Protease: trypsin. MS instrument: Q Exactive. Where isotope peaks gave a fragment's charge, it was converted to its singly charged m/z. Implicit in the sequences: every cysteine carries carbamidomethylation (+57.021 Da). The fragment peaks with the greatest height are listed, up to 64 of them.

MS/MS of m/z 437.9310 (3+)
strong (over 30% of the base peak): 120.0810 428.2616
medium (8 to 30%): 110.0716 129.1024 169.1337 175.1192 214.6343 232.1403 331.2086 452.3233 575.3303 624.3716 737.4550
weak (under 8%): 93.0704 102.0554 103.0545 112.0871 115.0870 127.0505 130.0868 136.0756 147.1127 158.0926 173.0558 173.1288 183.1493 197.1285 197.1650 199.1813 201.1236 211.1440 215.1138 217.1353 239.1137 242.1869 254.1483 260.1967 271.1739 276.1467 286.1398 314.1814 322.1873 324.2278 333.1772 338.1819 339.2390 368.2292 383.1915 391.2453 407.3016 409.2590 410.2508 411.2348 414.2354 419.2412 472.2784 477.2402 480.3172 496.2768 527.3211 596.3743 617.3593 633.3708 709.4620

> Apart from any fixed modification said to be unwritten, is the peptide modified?
No reportable modification.

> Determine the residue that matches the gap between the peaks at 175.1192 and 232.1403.
The peaks are 57.0211 apart, matching glycine (G) with residue mass 57.0215.

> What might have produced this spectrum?
GDIKPLIFPVGR
Probability: 99%

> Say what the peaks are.
- 120.08: imm(F)
- 428.26: y4
- 214.63: y4²⁺
- 737.46: b7
- 575.33: y5
- 624.37: b6
- 331.21: y3
- 175.12: y1
- 232.14: y2
- 169.13: internal PV-CO
- 452.32: internal IKPL
- 211.14: internal PL
- 324.23: internal PLI
- 197.13: internal PV
- 339.24: internal IKP
- 411.23: y4-NH3
- 410.25: y4-H2O
- 183.15: internal PL-CO
- 709.46: a7
- 215.11: y2-NH3
- 158.09: y1-NH3
- 242.19: internal IK
- 112.09: imm(R-NH3)
- 254.15: internal PVG
- 414.24: b4
- 596.37: a6
- 286.14: b3
- 314.18: y3-NH3
- 173.06: b2

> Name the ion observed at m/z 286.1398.
m/z 286.1398, ion b3, the first 3 residues (GDI), charge 1+.

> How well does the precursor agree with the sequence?
Taking 437.9310 as the calculated m/z, the error equals +0.1 ppm.

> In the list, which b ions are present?
b2, b3, b4, b6 and b7.